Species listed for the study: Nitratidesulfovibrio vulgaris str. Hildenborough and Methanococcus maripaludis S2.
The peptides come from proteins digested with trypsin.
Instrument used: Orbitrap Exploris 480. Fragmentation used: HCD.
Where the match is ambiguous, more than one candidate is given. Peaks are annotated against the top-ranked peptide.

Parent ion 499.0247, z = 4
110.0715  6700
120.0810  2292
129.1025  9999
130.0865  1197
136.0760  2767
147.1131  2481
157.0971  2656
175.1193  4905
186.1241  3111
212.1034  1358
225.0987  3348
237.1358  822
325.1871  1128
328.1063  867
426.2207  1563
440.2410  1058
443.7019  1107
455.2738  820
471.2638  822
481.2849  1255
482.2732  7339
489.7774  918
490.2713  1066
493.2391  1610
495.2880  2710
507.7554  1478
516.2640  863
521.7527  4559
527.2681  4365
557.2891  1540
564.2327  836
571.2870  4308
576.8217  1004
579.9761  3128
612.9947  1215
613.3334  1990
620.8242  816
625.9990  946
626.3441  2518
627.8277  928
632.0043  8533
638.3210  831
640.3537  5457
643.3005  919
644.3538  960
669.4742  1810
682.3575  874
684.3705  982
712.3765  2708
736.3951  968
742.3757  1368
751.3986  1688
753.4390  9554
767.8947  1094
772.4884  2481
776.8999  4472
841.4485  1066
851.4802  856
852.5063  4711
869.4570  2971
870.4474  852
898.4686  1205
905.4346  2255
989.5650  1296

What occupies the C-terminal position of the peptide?
Arginine, symbol R.

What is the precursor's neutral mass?
(m/z − 1.00728) × 4 = 1992.070 Da.

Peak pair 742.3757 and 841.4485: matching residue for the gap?
The residue matching the gap of 99.0728 is valine (V), residue mass 99.0684.

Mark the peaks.
175.1193: y1, 426.2207: y3, 527.2681: y4, 640.3537: y5, 753.4390: y6, 852.5063: y7, 989.5650: y8, 495.2880: y8 2+, 576.8217: y9 2+, 712.3765: y12 2+, 776.8999: y13 2+, 869.4570: y15 2+, 579.9761: y15 3+, 612.9947: y16 3+, 632.0043: y17 3+, 157.0971: b2, 742.3757: b8, 841.4485: b9, 571.2870: b11 2+, 620.8242: b12 2+, 767.8947: y13-H2O 2+, 129.1025: a2, 186.1241: internal GK, 237.1358: internal HV, 110.0715: imm. H, 136.0760: imm. Y, 613.3334: y16 3+ 13C

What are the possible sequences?
VGVGKEGDVYHVLLTNHR
Assignment confidence: 99%

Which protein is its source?
non-specific serine/threonine protein kinase (MMP0004, Q6M1B2, Methanococcus maripaludis), residues 86 to 103.

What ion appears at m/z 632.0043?
The ion y17 3+ gives the peak at m/z 632.0043; it corresponds to the last 17 residues (GVGKEGDVYHVLLTNHR), charge 3+.